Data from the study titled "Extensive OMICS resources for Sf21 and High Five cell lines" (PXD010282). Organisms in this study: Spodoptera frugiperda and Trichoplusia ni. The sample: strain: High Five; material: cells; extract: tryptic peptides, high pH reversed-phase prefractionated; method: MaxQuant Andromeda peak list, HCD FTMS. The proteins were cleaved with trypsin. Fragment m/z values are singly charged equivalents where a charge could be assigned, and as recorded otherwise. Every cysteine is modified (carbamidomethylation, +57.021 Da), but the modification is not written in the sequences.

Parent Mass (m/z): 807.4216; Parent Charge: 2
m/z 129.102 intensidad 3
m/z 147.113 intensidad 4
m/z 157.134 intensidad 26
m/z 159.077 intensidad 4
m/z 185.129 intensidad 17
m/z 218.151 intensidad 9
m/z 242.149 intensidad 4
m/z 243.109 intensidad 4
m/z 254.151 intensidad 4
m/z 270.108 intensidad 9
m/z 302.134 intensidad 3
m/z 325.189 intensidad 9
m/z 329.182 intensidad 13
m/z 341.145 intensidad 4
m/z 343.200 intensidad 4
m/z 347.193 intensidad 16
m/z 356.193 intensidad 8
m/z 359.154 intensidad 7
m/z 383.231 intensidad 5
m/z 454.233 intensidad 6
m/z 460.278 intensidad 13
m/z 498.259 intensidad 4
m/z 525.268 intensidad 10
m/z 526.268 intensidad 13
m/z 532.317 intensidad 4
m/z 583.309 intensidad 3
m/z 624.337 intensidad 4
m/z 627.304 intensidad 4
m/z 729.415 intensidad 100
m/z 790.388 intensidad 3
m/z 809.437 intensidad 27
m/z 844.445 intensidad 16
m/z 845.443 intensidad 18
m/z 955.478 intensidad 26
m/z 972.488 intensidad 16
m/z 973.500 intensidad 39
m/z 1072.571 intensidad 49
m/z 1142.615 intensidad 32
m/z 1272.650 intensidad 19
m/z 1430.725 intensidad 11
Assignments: 147.113 -> y1; 218.151 -> y2; 347.193 -> y3; 460.278 -> y4; 729.415 -> y7; 844.445 -> y8; 1142.615 -> y11; 185.129 -> b2; 242.149 -> b3; 343.200 -> b4; 129.102 -> y1-H2O; 329.182 -> y3-H2O; 955.478 -> y9-NH3; 325.189 -> b4-H2O; 454.233 -> b5-H2O; 525.268 -> b6-H2O; 624.337 -> b7-H2O; 157.134 -> a2; 159.077 -> int GT; 302.134 -> int TEA; 341.145 -> int QDP; 383.231 -> int PTAI; 583.309 -> int PTAIEA
Best match: ALGTEAVQDPTAIEAK
Estimated probability: 99%
Formula: C69H116N18O26
Precursor mass error: -1.3 ppm
Share of listed intensity explained: 58%
Cleavages seen: 10 of 15
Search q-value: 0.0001
Precursor neutral mass: 1612.829 Da
Stretches of unproven order: A1-L2, A6-Q8, P10-A12